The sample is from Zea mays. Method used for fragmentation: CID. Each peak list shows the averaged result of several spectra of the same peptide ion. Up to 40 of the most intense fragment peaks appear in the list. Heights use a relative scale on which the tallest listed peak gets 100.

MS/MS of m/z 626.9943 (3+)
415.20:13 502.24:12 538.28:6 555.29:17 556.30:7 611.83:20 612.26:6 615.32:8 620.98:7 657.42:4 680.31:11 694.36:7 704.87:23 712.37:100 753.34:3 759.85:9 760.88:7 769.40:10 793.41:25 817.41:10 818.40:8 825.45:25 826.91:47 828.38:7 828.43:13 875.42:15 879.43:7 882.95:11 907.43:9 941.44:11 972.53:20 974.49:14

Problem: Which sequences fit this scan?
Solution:
1. GGINEWLHFLPISMHK, probability 99%

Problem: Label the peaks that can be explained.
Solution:
415.20 → y3
502.24 → y4
555.29 → y9 2+
611.83 → y10 2+
615.32 → y5
620.98 → parent-H2O 3+
694.36 → y6-H2O
704.87 → y11 2+
712.37 → y6
753.34 → b7-NH3
760.88 → y12-NH3 2+
769.40 → y12 2+
817.41 → y13-H2O 2+
825.45 → y7
879.43 → a8
882.95 → y14 2+
907.43 → b8
972.53 → y8